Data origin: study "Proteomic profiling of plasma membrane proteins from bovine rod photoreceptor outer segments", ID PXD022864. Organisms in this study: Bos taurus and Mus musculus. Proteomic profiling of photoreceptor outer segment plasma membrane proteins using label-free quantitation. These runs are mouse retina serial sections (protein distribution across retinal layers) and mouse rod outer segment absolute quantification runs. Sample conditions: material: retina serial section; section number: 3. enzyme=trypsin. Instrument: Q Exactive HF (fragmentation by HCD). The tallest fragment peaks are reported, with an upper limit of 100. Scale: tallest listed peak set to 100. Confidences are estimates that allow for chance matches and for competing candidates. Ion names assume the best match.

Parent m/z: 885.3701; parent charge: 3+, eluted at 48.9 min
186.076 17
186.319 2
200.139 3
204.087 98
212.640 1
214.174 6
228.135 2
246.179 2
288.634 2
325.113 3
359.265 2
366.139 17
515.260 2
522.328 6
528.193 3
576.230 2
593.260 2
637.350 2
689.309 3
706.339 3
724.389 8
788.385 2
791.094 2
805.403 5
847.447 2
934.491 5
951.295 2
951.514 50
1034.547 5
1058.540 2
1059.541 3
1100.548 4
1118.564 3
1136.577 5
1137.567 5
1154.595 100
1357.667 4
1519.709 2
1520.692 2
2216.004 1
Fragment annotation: 246.179 -> y2, 359.265 -> y3, 522.328 -> y4, 637.350 -> y5, 724.389 -> y6, 228.135 -> b2, 593.260 -> b5, 706.339 -> b6, 805.403 -> b7, 576.230 -> b5-17, 689.309 -> b6-17, 788.385 -> b7-17, 200.139 -> a2, 186.076 -> oxonium HexNAc-H2O, 204.087 -> oxonium HexNAc, 366.139 -> oxonium HexHexNAc, 528.193 -> oxonium Hex2HexNAc, 951.514 -> Y0, 1154.595 -> Y1, 1357.667 -> Y2, 1519.709 -> Y3
Peptide candidates:
  N(HexNAc2Hex8)ISDYLVK 90%
Chemical formula: C107H176N12O64
Monoisotopic mass: 2653.0886 Da
Mass error: -0.1 ppm
Measured neutral mass: 2653.088 Da
Stretches of unproven order: N1-I2